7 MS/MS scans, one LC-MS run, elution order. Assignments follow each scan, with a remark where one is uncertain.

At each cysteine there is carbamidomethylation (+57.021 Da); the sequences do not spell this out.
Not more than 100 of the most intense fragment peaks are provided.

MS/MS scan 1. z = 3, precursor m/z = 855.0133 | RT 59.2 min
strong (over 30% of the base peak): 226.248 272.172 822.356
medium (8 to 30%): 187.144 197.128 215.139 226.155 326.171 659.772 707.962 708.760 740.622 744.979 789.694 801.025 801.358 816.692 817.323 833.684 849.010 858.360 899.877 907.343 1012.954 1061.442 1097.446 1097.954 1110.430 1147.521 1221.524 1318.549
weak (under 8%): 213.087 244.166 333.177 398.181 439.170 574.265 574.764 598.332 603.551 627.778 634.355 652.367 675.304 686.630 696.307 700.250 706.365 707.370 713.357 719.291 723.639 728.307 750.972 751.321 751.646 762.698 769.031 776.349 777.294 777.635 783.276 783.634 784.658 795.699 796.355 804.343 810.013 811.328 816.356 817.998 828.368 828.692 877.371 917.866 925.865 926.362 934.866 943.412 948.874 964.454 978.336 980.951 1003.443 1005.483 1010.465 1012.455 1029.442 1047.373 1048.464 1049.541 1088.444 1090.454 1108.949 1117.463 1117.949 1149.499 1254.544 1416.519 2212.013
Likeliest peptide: ITEPKT(+79.97)PYHPMM(+15.99)DDDGSLS(+79.97)PR
Assignment confidence: probable, 85%
Could also be: ITEPKT(+79.97)PYHPM(+15.99)MDDDGSLS(+79.97)PR (unlikely, 10%)
These differ only in where the modification sits.
PTMs: phosphorylation on T6, oxidation on M12 and phosphorylation on S19; Formula: C102H161N27O42P2S2; Error: -1.1 ppm; Intensity explained: 62%
Identified fragments (first sequence):
m/z 187.144: a2
m/z 197.128: b2-H2O
m/z 215.139: b2
m/z 226.155: internal PK
m/z 272.172: y2
m/z 326.171: b3-H2O
m/z 398.181: internal PYH
m/z 439.170: y3
m/z 574.265: b9 2+
m/z 574.764: b9 2+ M+1
m/z 598.332: y6-H3PO4
m/z 652.367: b6-H3PO4
m/z 659.772: y12-H3PO4 2+
m/z 696.307: y6
m/z 700.250: y12-NH3 2+
m/z 708.760: y12 2+
m/z 713.357: y7-H3PO4
m/z 728.307: y13-H3PO4 2+
m/z 740.622: y18 3+
m/z 777.294: y13 2+
m/z 783.634: y19 3+
m/z 804.343: internal PKT(+79.97)PYH
m/z 811.328: y7
m/z 817.323: y20 3+
m/z 822.356: p-H3PO4 3+
m/z 833.684: p-CH4SO 3+
m/z 849.010: p-H2O 3+
m/z 858.360: y15-H3PO4 2+
m/z 907.343: y15 2+
m/z 925.865: b15-NH3 2+
m/z 926.362: y8
m/z 943.412: y9-H3PO4
m/z 948.874: y16-H3PO4 2+
m/z 1010.465: b8
m/z 1049.541: b9-H3PO4
m/z 1061.442: y18-H3PO4 2+
m/z 1090.454: y10-H3PO4
m/z 1097.446: b19-H3PO4 2+
m/z 1097.954: b19-H3PO4 2+ M+1
m/z 1110.430: y18 2+
m/z 1147.521: b9
m/z 1318.549: y12-H3PO4
m/z 1416.519: y12

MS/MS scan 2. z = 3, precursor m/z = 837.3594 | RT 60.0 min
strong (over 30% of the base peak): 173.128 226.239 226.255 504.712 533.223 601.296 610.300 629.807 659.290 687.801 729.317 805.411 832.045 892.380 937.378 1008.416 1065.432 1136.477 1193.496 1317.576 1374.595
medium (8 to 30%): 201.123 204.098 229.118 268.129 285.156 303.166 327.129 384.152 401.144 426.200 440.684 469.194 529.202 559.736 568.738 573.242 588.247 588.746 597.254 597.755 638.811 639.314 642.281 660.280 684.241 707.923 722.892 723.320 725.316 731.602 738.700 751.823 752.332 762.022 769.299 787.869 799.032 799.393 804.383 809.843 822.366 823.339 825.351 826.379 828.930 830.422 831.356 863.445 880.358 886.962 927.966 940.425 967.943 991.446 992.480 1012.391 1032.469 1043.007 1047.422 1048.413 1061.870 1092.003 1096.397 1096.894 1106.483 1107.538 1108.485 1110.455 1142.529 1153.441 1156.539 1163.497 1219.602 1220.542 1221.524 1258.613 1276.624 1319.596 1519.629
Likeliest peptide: HGYTNSYGGAGAGPGGDVYSLQSS(+79.97)K
Assignment confidence: possible, 55%
Could also be: HGYTNSYGGAGAGPGGDVYSLQS(+79.97)SK (possible, 40%)
These differ only in where the modification sits.
Identified fragments (first sequence):
m/z 173.128: internal SL-CO
m/z 201.123: internal SL
m/z 303.166: y3-H3PO4
m/z 327.129: internal PGGD
m/z 401.144: y3
m/z 426.200: internal PGGDV
m/z 440.684: b8 2+
m/z 469.194: b9 2+
m/z 504.712: b10 2+
m/z 529.202: y4
m/z 533.223: b11 2+
m/z 559.736: b12-H2O 2+
m/z 568.738: b12 2+
m/z 573.242: b5
m/z 588.247: b13-H2O 2+
m/z 588.746: b13-H2O 2+ M+1
m/z 597.254: b13 2+
m/z 597.755: b13 2+ M+1
m/z 610.300: y12-H3PO4 2+
m/z 638.811: y13-H3PO4 2+
m/z 639.314: y13-H3PO4 2+ M+1
m/z 642.281: y5
m/z 659.290: y12 2+
m/z 660.280: b6
m/z 687.801: y13 2+
m/z 723.320: y14 2+
m/z 729.317: y6
m/z 751.823: y15 2+
m/z 809.843: b18 2+
m/z 823.339: b7
m/z 831.356: p-H2O 3+
m/z 880.358: b8
m/z 892.380: y7
m/z 937.378: b9
m/z 991.446: y8
m/z 1008.416: b10
m/z 1047.422: b11-H2O
m/z 1048.413: b11-NH3
m/z 1065.432: b11
m/z 1106.483: y9
m/z 1108.485: a12
m/z 1136.477: b12
m/z 1163.497: y10
m/z 1193.496: b13
m/z 1219.602: y12-H3PO4
m/z 1276.624: y13-H3PO4
m/z 1317.576: y12
m/z 1374.595: y13
m/z 1519.629: b17

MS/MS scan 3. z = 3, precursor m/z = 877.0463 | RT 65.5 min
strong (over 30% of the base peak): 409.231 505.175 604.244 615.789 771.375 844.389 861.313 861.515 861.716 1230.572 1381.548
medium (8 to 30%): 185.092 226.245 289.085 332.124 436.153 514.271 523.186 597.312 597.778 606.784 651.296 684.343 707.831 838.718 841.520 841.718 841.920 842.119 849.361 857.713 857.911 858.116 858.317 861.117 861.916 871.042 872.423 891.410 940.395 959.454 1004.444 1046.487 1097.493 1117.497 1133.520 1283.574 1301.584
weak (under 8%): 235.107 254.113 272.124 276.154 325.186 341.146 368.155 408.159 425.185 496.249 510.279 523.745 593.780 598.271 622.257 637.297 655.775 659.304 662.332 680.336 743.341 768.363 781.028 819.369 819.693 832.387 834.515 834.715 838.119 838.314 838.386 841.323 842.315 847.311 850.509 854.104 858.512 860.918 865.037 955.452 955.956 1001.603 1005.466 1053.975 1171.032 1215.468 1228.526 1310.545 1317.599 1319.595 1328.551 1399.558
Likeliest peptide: (+42.01)-MDFSVKPSGGS(+79.97)PSPSSSTSSSTPHR
Assignment confidence: likely, 65%
Could also be: (+42.01)-MDFSVKPS(+79.97)GGSPSPSSSTSSSTPHR (unlikely, 30%)
These differ only in where the modification sits.
Identified fragments (first sequence):
m/z 185.092: internal PS
m/z 235.107: internal FS
m/z 254.113: internal SPS-H2O
m/z 272.124: internal SPS
m/z 289.085: b2
m/z 408.159: a3
m/z 409.231: y3
m/z 436.153: b3
m/z 505.175: b4-H2O
m/z 510.279: y4
m/z 523.186: b4
m/z 523.745: y10 2+
m/z 597.312: y5
m/z 604.244: b5-H2O
m/z 606.784: y12-H2O 2+
m/z 615.789: y12 2+
m/z 622.257: b5
m/z 651.296: b13-H3PO4 2+
m/z 659.304: y13 2+
m/z 684.343: y6
m/z 707.831: y14 2+
m/z 743.341: b15-H3PO4 2+
m/z 771.375: y7
m/z 819.369: y24 3+
m/z 844.389: p-H3PO4 3+
m/z 871.042: p-H2O 3+
m/z 872.423: y8
m/z 891.410: y19-H3PO4 2+
m/z 940.395: y19 2+
m/z 955.452: y20-H3PO4 2+
m/z 955.956: y20-H3PO4 2+ M+1
m/z 959.454: y9
m/z 1004.444: y20 2+
m/z 1046.487: y10
m/z 1053.975: y21 2+
m/z 1097.493: y22 2+
m/z 1117.497: b11-H3PO4
m/z 1133.520: y11
m/z 1171.032: y23 2+
m/z 1215.468: b11
m/z 1230.572: y12
m/z 1301.584: b13-H3PO4
m/z 1317.599: y13
m/z 1381.548: b13-H2O
m/z 1399.558: b13

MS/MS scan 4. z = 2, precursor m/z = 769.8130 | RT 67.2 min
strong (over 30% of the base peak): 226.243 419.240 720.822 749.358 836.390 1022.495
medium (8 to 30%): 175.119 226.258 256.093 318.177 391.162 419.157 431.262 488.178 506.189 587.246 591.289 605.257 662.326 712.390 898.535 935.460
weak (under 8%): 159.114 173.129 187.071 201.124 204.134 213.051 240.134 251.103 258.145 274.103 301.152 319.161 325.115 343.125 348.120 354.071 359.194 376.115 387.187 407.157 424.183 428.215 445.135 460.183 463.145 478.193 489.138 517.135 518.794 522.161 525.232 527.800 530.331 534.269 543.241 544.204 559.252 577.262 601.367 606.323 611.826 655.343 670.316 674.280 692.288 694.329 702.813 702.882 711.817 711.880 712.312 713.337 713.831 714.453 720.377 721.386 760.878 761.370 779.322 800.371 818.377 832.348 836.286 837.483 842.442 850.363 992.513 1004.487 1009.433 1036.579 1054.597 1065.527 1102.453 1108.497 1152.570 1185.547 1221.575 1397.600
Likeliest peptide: AS(+79.97)DYSVSSAGDPFR
Assignment confidence: confident, 99%
PTMs: phosphorylation on S2; Formula: C62H92N17O27P; Error: +1.8 ppm; Intensity explained: 54%
Identified fragments:
m/z 175.119: y1
m/z 251.103: internal YS
m/z 256.093: b3-H3PO4
m/z 354.071: b3
m/z 419.157: b4-H3PO4
m/z 419.240: y3
m/z 489.138: a4
m/z 506.189: b5-H3PO4
m/z 517.135: b4
m/z 534.269: y4
m/z 591.289: y5
m/z 605.257: b6-H3PO4
m/z 662.326: y6
m/z 692.288: b7-H3PO4
m/z 720.822: p-H3PO4 2+
m/z 749.358: y7
m/z 779.322: b8-H3PO4
m/z 818.377: y8-H2O
m/z 836.390: y8
m/z 850.363: b9-H3PO4
m/z 935.460: y9
m/z 1004.487: y10-H2O
m/z 1022.495: y10
m/z 1185.547: y11

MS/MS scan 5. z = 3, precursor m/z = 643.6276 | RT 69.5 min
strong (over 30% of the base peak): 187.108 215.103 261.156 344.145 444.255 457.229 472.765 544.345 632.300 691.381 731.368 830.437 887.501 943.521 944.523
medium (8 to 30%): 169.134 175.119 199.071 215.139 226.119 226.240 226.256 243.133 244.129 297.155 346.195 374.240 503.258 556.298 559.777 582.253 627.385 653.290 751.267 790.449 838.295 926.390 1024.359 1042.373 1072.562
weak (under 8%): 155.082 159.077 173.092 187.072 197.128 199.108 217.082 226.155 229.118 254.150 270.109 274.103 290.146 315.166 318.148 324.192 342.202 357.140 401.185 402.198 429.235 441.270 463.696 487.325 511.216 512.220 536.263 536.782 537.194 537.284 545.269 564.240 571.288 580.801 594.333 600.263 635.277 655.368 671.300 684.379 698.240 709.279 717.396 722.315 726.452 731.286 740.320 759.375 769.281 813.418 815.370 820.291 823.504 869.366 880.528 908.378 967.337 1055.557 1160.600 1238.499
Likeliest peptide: AATASS(+79.97)EASEGPVM(+15.99)GLINK
Assignment confidence: probable, 90%
Could also be: AATAS(+79.97)SEASEGPVM(+15.99)GLINK (unlikely, 5%)
These differ only in where the modification sits.
PTMs: phosphorylation on S6 and oxidation on M14; Formula: C76H130N21O33PS; Error: +0.6 ppm; Intensity explained: 40%
Identified fragments (first sequence):
m/z 226.119: b3-H2O
m/z 244.129: b3
m/z 254.150: internal GPV
m/z 261.156: y2
m/z 274.103: internal SEG
m/z 297.155: b4-H2O
m/z 315.166: b4
m/z 318.148: internal M(+15.99)GL
m/z 346.195: y6 2+
m/z 374.240: y3
m/z 401.185: internal GPVM(+15.99)
m/z 402.198: b5
m/z 444.255: y8 2+
m/z 472.765: y9 2+
m/z 487.325: y4
m/z 537.284: y10 2+
m/z 544.345: y5
m/z 580.801: y11 2+
m/z 600.263: b7-H3PO4
m/z 627.385: y6-CH4SO
m/z 671.300: b8-H3PO4
m/z 691.381: y6
m/z 698.240: b7
m/z 726.452: y7-CH4SO
m/z 751.267: b8-H2O
m/z 769.281: b8
m/z 790.449: y7
m/z 823.504: y8-CH4SO
m/z 838.295: b9-H2O
m/z 880.528: y9-CH4SO
m/z 887.501: y8
m/z 944.523: y9
m/z 967.337: b10-H2O
m/z 1024.359: b11-H2O
m/z 1042.373: b11
m/z 1055.557: y10-H2O
m/z 1160.600: y11
m/z 1238.499: b13
Likely interfering peptide: DVEIVVENVDR (2+), giving y1 175.119, b2 215.103, y2 290.146, b3 344.145, b4 457.229, y4 503.258, b5 556.298, y5 632.300, b6 655.368, y6 731.368, y7 830.437, y8 943.521, y9 1072.562

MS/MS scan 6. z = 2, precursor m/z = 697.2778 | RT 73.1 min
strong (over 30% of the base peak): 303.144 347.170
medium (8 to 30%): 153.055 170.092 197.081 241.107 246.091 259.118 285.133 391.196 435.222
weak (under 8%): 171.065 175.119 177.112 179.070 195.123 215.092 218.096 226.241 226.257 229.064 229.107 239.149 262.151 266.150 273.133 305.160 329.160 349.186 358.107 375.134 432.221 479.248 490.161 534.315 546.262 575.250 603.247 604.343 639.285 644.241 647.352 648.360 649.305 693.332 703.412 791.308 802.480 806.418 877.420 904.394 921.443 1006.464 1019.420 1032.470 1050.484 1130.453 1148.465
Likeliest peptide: NMEDIFNT(+79.97)SSR
Assignment confidence: likely, 75%
Could also be: NMEDIFNTS(+79.97)SR (unlikely, 20%)
These differ only in where the modification sits.
Identified fragments (first sequence):
m/z 175.119: y1
m/z 218.096: a2
m/z 229.064: b2-NH3
m/z 246.091: b2
m/z 262.151: y2
m/z 347.170: y6-H3PO4 2+
m/z 349.186: y3
m/z 358.107: b3-NH3
m/z 375.134: b3
m/z 432.221: y4-H3PO4
m/z 490.161: b4
m/z 546.262: y5-H3PO4
m/z 575.250: a5
m/z 603.247: b5
m/z 644.241: y5
m/z 693.332: y6-H3PO4
m/z 791.308: y6
m/z 806.418: y7-H3PO4
m/z 904.394: y7
m/z 921.443: y8-H3PO4
m/z 1019.420: y8
m/z 1050.484: y9-H3PO4
m/z 1130.453: y9-H2O
m/z 1148.465: y9

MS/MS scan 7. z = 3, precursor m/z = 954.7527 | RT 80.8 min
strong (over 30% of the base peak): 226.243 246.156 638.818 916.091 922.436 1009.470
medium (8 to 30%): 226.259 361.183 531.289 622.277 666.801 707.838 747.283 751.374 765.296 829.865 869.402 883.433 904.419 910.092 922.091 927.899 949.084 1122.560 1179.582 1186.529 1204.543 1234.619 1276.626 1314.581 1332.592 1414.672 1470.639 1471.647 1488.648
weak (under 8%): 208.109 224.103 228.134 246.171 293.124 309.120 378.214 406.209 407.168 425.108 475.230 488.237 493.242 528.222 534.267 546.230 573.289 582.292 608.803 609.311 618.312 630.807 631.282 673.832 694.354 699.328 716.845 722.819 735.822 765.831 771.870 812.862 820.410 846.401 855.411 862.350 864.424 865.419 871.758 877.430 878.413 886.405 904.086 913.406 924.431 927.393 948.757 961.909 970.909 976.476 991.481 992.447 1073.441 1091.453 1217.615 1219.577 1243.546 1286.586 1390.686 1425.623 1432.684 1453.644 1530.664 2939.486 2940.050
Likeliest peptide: EGAS(+79.97)PSRPASALGASS(+79.97)PGISGNGYGLDAR
Assignment confidence: confident, 98%
PTMs: phosphorylation on S4 and phosphorylation on S16; Formula: C112H182N36O48P2; Error: -0.7 ppm; Intensity explained: 61%
Identified fragments:
m/z 246.156: y2
m/z 361.183: y3
m/z 425.108: b4
m/z 531.289: y5
m/z 546.230: b11 2+
m/z 582.292: b13-H3PO4 2+
m/z 622.277: b13-H2O 2+
m/z 631.282: b13 2+
m/z 638.818: y13 2+
m/z 666.801: b14 2+
m/z 694.354: y6
m/z 716.845: y15-H3PO4 2+
m/z 747.283: b7-H2O
m/z 751.374: y7
m/z 765.296: b7
m/z 765.831: y15 2+
m/z 829.865: y17 2+
m/z 862.350: b8
m/z 865.419: y8
m/z 878.413: b19-H3PO4 2+
m/z 886.405: y18 2+
m/z 904.419: y9-H2O
m/z 913.406: y19-NH3 2+
m/z 922.091: p-H3PO4 3+
m/z 922.436: y9
m/z 927.393: b19 2+
m/z 927.899: b19 2+ M+1
m/z 948.757: p-H2O 3+
m/z 949.084: p-NH3 3+
m/z 961.909: b20-H2O 2+
m/z 970.909: b20 2+
m/z 992.447: y10-NH3
m/z 1009.470: y10
m/z 1073.441: b11-H2O
m/z 1091.453: b11
m/z 1122.560: y11
m/z 1179.582: y12
m/z 1186.529: b12-H2O
m/z 1204.543: b12
m/z 1219.577: y25 2+
m/z 1234.619: b14-H3PO4
m/z 1243.546: b13-H2O
m/z 1276.626: y13
m/z 1314.581: b14-H2O
m/z 1332.592: b14
m/z 1425.623: y14-H2O
m/z 1432.684: y15-H3PO4
m/z 1488.648: b16-H3PO4
m/z 1530.664: y15

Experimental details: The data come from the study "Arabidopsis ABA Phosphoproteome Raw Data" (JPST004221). In terms of species, the sample is from Arabidopsis thaliana. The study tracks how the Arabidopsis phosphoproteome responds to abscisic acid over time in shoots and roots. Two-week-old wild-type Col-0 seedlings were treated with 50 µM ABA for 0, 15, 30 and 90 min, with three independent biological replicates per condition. Conditions of this sample: strain: Col-0; genotype: wild type; material: root; treatment: abscisic acid (ABA); dose: 50 µM; time: 0 min; extract: phosphopeptide enrichment (HAMMOC). The peptides result from digestion with trypsin. Instrument used: Q Exactive. Fragmentation used: HCD.